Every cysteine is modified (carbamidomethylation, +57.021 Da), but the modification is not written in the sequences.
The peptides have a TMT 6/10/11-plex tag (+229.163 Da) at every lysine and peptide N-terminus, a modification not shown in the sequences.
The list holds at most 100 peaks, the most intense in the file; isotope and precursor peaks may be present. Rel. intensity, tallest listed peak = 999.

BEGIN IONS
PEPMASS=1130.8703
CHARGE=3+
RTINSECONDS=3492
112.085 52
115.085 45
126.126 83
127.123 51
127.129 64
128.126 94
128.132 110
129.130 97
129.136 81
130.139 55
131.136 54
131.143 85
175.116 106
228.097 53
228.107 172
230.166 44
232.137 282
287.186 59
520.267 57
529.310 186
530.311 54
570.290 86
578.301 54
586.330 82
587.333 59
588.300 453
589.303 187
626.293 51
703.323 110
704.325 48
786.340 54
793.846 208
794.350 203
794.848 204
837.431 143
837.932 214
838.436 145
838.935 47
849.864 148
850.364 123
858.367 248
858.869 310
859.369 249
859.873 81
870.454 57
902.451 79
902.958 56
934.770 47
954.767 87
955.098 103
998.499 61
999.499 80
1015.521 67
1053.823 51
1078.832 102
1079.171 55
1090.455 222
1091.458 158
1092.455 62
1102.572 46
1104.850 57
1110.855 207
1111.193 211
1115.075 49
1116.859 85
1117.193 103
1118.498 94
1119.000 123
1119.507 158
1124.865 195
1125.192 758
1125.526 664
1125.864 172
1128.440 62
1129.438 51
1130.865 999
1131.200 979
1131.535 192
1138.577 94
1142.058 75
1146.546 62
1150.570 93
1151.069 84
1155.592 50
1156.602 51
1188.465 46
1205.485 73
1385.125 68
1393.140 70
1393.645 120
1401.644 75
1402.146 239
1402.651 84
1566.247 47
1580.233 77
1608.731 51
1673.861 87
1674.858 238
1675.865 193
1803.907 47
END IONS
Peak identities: y(1) (175.116) | y(2) (232.137) | y(5) (588.300) | y(6) (703.323) | y(10) (1090.455) | y(11) (1205.485) | y(14)++ (793.846) | y(15)++ (858.367) | y(24)++ (1402.146) | b(1) (287.186) | b(3) (529.310) | b(4) (586.330) | b(7) (998.499) | b(13) (1673.861) | b(13)++ (837.431) | y(5)-H2O (570.290) | y(11)-NH3 (1188.465) | y(15)-NH3++ (849.864) | y(24)-H2O++ (1393.140) | internal-PPPLD (520.267) | immonium R-NH3 (112.085) | intact tag (230.166) | tag reporter (126.126) | tag reporter (127.123) | tag reporter (127.129) | tag reporter (128.126) | tag reporter (128.132) | tag reporter (129.130) | tag reporter (129.136) | tag reporter (130.139) | tag reporter (131.136) | tag reporter (131.143) | b(3) 13C (530.311) | b(4) 13C (587.333) | y(5) 13C (589.303) | y(6) 13C (704.325) | y(14)++ 13C (794.350) | y(14)++ 13C2 (794.848) | b(13)++ 13C (837.932) | b(13)++ 13C2 (838.436) | b(13)++ 13C3 (838.935) | y(15)-NH3++ 13C (850.364) | y(15)++ 13C (858.869) | y(15)++ 13C2 (859.369) | y(15)++ 13C3 (859.873) | b(7) 13C (999.499) | y(10) 13C (1091.458) | y(10) 13C2 (1092.455) | y(24)-H2O++ 13C (1393.645) | y(24)++ 13C (1402.651) | b(13) 13C (1674.858) | b(13) 13C2 (1675.865)
Peptide call: GLEGPWERPPPLDEPQRDGNSEDQVEGR as its M+2 isotope
Confidence: confident
PTMs: only the fixed ones
Molecular formula: C141[13C]4H223N42[15N]O51
Intensity explained: 48%
Backbone bonds with an ion: 12 of 27
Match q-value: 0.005
Protein: Protein phosphatase 1 regulatory subunit 1B (Ppp1r1b, Q60829)
Species: Mus musculus
Neutral mass: 3389.589 Da (M+2 peak)
Order not shown by the fragments: L2-E3, P5-E7, R8-D13, P15-R17, G19-E22, Q24-E26

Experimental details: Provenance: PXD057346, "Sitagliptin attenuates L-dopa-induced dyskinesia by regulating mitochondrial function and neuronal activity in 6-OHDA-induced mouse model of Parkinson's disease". Sample source (organism): Mus musculus. Striatal proteins digested on S-Trap with trypsin/LysC, TMT 11-plex labelled, pooled, high-pH reversed-phase fractionated into 24 fractions; nanoLC on C18 with Orbitrap Exploris 240 plus FAIMS Pro (CV -45/-60), HCD MS/MS. Sample details: run type: fraction series; material: striatum; mixed conditions: vehicle + L-dopa and sitagliptin + L-dopa; fraction: fraction 03. Protease: trypsin. Peptides were fragmented with HCD and the spectra were recorded on Orbitrap Exploris 240.